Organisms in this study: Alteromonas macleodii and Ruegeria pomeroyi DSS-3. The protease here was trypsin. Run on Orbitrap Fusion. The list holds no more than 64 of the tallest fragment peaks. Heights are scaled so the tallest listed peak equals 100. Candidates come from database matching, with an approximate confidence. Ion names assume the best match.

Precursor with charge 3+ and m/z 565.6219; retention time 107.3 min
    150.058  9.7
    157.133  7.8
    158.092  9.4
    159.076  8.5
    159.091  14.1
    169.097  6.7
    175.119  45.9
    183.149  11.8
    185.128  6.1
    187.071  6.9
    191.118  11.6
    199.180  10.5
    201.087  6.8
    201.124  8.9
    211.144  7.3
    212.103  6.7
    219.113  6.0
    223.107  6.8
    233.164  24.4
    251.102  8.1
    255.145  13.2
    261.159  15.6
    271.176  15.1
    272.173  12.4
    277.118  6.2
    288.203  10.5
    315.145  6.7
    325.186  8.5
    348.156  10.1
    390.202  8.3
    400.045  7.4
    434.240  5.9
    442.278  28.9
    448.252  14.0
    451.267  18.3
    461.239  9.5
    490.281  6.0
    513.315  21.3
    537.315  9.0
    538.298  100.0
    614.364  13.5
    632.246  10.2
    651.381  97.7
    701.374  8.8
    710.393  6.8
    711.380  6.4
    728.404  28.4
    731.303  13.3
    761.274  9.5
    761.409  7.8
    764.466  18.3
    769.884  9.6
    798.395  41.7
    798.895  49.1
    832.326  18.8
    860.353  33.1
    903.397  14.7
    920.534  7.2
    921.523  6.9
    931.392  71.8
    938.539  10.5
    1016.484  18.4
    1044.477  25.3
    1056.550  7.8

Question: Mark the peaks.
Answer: 175.119 y(1), 288.203 y(2), 451.267 y(3), 538.298 y(4), 651.381 y(5), 764.466 y(6), 769.884 y(13)^2, 798.395 y(14)^2, 860.353 b(8), 931.392 b(9), 1044.477 b(10), 158.092 y(1)-NH3, 271.176 y(2)-NH3, 434.240 y(3)-NH3, 903.397 a(9), 1016.484 a(10), 157.133 internal AI-CO, 185.128 internal AI, 201.087 internal EA, 201.124 internal IS, 223.107 internal SY-CO, 251.102 internal SY, 798.895 y(14)^2 isotope

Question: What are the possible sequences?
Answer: VGGDRMDEAIISYLR
Probability correct: 0.99
Other contenders: none